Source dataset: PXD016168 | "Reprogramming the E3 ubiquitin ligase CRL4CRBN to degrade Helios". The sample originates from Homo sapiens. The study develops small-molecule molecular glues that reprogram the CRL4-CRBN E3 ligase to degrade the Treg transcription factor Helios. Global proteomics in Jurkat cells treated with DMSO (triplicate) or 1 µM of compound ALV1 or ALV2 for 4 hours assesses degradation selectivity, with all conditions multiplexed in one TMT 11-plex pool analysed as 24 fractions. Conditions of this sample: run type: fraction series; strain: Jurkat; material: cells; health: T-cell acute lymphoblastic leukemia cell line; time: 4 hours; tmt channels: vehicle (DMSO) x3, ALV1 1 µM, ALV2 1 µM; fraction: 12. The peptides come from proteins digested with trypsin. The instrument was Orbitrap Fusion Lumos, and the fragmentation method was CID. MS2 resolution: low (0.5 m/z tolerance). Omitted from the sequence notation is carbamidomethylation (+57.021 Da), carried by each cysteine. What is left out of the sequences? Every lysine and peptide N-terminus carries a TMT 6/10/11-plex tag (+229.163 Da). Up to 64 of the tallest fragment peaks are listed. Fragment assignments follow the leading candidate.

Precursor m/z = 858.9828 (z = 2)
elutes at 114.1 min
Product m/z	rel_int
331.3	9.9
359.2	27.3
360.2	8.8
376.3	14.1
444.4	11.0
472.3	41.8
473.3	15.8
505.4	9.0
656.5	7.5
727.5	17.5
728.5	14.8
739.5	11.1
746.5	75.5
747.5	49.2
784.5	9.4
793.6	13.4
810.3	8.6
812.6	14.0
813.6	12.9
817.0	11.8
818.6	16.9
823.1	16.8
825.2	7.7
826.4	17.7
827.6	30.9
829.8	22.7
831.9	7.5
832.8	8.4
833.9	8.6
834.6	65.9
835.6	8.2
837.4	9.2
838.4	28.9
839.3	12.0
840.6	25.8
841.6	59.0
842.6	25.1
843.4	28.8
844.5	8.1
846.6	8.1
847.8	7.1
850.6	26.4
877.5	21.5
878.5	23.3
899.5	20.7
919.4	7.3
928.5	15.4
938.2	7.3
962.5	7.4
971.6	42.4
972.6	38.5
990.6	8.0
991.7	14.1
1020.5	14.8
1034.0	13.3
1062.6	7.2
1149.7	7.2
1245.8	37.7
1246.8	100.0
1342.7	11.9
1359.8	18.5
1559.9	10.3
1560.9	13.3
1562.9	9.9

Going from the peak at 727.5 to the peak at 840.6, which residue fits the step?
The observed gap, 113.1, agrees with the residue mass of leucine or isoleucine (L/I), 113.1.

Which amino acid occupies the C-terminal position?
Lysine (K)

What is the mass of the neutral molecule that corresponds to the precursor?
Subtract 1.00728 from the m/z and multiply the result by 2: 1715.951 Da.

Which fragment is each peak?
  376.3 y1 +K
  505.4 y2 +E
  746.5 y5 +PGS
  877.5 y6 +M
  990.6 y7 +I
  1245.8 y10 +PSA
  359.2 b1 +E
  472.3 b2 +L
  656.5 b4 +PS
  727.5 b5 +A
  840.6 b6 +I
  971.6 b7 +M
  331.3 a1
  444.4 a2
  360.2 b1 M+1
  473.3 b2 M+1

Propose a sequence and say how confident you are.
* ELPSAIMPGSEK (very strong)

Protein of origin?
Serine/threonine-protein kinase Nek4 (NEK4, P51957), residues 763 to 774.

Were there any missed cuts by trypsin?
No, none.

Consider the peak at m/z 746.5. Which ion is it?
The annotation at m/z 746.5 is y5, which stands for the last 5 residues (PGSEK), charge 1+.